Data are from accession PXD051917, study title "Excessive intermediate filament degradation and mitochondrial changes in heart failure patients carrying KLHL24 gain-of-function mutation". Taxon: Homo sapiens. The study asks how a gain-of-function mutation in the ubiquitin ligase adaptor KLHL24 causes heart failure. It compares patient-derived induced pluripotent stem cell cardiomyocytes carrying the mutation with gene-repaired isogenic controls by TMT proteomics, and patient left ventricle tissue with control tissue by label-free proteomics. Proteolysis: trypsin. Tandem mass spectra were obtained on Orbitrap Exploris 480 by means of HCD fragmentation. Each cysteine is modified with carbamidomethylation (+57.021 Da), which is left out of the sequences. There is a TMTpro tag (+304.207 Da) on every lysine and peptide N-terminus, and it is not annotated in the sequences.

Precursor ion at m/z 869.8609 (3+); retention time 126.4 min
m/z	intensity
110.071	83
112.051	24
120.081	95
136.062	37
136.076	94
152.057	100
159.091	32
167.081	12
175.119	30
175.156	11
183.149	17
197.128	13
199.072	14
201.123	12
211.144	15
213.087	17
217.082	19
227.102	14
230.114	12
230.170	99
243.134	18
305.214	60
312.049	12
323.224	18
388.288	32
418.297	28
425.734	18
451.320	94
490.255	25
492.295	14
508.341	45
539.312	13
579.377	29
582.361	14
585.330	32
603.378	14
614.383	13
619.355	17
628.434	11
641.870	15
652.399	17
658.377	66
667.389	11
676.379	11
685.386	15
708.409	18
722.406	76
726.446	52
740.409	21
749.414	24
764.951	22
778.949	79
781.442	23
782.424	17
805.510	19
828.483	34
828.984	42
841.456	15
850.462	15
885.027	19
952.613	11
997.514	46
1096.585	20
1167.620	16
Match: FKSQTDQLVLIFAGK - 99%
Modified residues: only the fixed ones
Precursor error: -0.3 ppm
Intensity explained: 36%
Bonds covered: 9 of 14
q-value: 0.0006
Protein: Ubiquilin-2 (UBQLN2, Q9UHD9)
Protein positions: 65-79
Precursor neutral mass: 2606.561 Da
Order taken from the database: F1-D6
Annotation:
110.071	83	none
112.051	24	none
120.081	95	F immonium
136.062	37	none
136.076	94	none
152.057	100	none
159.091	32	none
167.081	12	none
175.119	30	none
175.156	11	none
183.149	17	none
197.128	13	none
199.072	14	none
201.123	12	none
211.144	15	none
213.087	17	none
217.082	19	none
227.102	14	none
230.114	12	none
230.170	99	none
243.134	18	none
305.214	60	tag ion
312.049	12	none
323.224	18	none
388.288	32	none
418.297	28	none
425.734	18	none
451.320	94	y1+
490.255	25	none
492.295	14	none
508.341	45	y2+
539.312	13	none
579.377	29	y3+
582.361	14	none
585.330	32	none
603.378	14	none
614.383	13	none
619.355	17	none
628.434	11	none
641.870	15	none
652.399	17	none
658.377	66	b6++
667.389	11	none
676.379	11	none
685.386	15	none
708.409	18	none
722.406	76	b7++
726.446	52	y4+
740.409	21	none
749.414	24	none
764.951	22	none
778.949	79	b8++
781.442	23	none
782.424	17	none
805.510	19	none
828.483	34	b9++
828.984	42	b9++ 13C
841.456	15	none
850.462	15	none
885.027	19	b10++
952.613	11	y6+
997.514	46	none
1096.585	20	none
1167.620	16	none